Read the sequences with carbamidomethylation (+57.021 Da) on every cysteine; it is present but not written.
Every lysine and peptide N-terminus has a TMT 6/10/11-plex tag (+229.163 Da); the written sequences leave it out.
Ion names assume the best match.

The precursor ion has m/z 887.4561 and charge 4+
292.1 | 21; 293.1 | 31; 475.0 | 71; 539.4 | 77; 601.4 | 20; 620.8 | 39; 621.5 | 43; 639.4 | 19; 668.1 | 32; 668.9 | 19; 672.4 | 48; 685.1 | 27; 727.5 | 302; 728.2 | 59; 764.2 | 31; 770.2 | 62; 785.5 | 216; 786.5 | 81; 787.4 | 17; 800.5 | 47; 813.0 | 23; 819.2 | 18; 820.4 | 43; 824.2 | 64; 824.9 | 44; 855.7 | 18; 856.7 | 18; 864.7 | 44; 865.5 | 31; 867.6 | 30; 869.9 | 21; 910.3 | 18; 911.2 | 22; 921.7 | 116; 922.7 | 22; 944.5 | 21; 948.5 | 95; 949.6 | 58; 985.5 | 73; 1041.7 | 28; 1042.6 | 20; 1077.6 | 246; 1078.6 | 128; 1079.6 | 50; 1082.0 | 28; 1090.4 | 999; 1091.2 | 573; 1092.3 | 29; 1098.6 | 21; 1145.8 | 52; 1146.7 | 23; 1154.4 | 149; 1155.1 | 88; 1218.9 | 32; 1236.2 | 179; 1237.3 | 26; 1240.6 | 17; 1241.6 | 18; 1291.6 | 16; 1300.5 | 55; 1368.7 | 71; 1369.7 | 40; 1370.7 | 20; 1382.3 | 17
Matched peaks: y8 (944.5), y18(2+) (1041.7), y19(2+) (1090.4), y19(3+) (727.5), y20(2+) (1154.4), b3 (601.4), b4 (672.4), b5 (785.5), b6 (948.5), b7 (1077.6), b9 (1368.7), b5 isotope (786.5), b6 isotope (949.6), b7 isotope (1078.6), b9 isotope (1369.7)
Best candidate: LEEALYEYQPLQIETYGPHVPELEMLGR
Certainty: 0.90
Close rivals: nothing close
Mods: only the fixed ones; Chemical formula: C159[13C]4H249N36[15N]O49S; Theoretical neutral mass: 3545.7955 Da; Matched intensity: 50%; Bonds covered: 9 of 27; Source protein: CDK-activating kinase assembly factor MAT1 (MNAT1, P51948); Protein positions: 241-268; Organism: Homo sapiens; Measured neutral mass: 3545.795 Da; Residues whose order the peaks leave open: L1-E3, L11-V20, P21-R28

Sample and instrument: The sample was sourced from Homo sapiens. Sample conditions: fraction: 5. The protease used was trypsin. Acquired on Orbitrap Fusion Lumos with CID. The fragment scans are low resolution (about ±0.5 m/z).